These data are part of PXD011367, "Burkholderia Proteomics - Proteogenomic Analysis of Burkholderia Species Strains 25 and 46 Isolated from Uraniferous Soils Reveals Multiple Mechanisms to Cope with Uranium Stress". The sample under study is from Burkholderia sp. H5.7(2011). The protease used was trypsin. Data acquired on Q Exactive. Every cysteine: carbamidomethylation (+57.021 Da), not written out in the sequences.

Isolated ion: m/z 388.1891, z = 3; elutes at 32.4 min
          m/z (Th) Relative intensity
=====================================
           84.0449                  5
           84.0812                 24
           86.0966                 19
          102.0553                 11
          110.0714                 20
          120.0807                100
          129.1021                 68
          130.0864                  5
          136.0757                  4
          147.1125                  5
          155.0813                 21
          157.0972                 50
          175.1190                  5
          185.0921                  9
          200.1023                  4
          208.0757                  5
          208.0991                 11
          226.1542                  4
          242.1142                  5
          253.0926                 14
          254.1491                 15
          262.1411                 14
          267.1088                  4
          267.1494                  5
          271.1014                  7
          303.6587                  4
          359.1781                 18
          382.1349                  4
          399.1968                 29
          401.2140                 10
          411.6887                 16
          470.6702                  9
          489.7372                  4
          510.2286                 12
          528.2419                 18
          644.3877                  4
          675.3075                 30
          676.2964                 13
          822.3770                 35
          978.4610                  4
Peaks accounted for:
147.11: y1 +K
262.14: y2 +D
399.20: y3 +H
200.10: y3++
528.24: y4 +E
675.31: y5 +F
822.38: y6 +F
411.69: y6++
978.46: y8 +GV
489.74: y8++
359.18: y9+++ +P
185.09: b2 +SP
242.11: b3 +G
129.10: y1-H2O
130.09: y1-NH3
510.23: y4-H2O
157.10: a2
155.08: internal PG
253.09: internal HD
254.15: internal PGV
267.11: internal EH
382.13: internal EHD
84.04: imm. E-H2O
84.08: imm. K-NH3
102.06: imm. E
110.07: imm. H
120.08: imm. F
Best hit: SPGVFFEHDK
ID confidence: 0.99
Mods: none
Theoretical neutral mass: 1161.5455 Da
Error: -0.0 ppm
Share of listed intensity explained: 85%
Backbone bonds with an ion: 9 of 9
Observed mass: 1161.545 Da